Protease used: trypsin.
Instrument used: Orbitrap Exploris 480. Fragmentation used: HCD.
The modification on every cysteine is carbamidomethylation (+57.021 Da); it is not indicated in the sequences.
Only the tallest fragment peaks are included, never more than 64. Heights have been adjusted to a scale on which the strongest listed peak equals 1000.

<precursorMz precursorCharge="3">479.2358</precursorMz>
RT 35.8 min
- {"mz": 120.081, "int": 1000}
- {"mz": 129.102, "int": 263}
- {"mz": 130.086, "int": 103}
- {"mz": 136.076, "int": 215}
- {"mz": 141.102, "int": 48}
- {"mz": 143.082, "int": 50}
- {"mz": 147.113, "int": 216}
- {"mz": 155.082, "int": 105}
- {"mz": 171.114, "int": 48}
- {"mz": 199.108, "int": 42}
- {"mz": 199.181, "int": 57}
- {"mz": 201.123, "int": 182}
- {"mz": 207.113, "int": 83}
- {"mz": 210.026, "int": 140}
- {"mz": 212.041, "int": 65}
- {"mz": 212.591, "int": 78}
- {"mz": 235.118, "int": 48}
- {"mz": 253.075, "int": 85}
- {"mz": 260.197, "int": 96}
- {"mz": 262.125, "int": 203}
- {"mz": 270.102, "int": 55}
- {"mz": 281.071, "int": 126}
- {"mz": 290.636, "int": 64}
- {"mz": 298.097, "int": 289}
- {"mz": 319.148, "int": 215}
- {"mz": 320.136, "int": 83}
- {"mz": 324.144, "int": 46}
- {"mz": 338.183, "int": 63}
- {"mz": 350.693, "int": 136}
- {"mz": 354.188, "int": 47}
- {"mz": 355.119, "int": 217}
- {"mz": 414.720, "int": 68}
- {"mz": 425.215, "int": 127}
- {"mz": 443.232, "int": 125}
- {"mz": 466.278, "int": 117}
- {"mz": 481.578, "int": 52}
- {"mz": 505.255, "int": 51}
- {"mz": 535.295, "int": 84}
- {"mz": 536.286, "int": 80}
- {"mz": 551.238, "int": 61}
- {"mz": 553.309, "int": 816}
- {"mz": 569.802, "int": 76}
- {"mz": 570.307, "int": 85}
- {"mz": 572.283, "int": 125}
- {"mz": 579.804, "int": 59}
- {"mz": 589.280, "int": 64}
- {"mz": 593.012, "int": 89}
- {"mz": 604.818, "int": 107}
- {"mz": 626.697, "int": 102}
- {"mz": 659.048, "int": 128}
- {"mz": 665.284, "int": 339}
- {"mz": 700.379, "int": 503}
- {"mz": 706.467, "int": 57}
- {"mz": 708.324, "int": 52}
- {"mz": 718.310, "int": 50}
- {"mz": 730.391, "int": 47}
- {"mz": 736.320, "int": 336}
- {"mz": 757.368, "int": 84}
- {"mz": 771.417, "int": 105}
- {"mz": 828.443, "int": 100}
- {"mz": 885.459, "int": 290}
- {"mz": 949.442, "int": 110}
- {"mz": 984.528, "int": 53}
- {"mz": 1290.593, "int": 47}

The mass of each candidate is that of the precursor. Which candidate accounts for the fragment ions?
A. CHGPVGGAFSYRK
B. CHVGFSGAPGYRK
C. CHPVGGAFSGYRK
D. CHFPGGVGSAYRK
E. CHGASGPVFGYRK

A, i.e. CHGPVGGAFSYRK. Count the b and y ions that match: 17 for A, 4 for B, 9 for C, 4 for D and 5 for E.

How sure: firm, 99%
What each peak is:
mz,ion
120.08,Imm-F
129.10,y1-H2O
130.09,y1-NH3
136.08,Imm-Y
147.11,y1
155.08,int. GP
270.10,a2
298.10,b2
350.69,y5²⁺
355.12,b3
414.72,y7²⁺
443.23,y8²⁺
466.28,y3
535.30,y4-H2O
536.29,y4-NH3
551.24,b5
553.31,y4
569.80,y11²⁺
570.31,y11²⁺ iso1
665.28,b7
700.38,y5
708.32,a8
718.31,b8-H2O
736.32,b8
771.42,y6
828.44,y7
885.46,y8
984.53,y9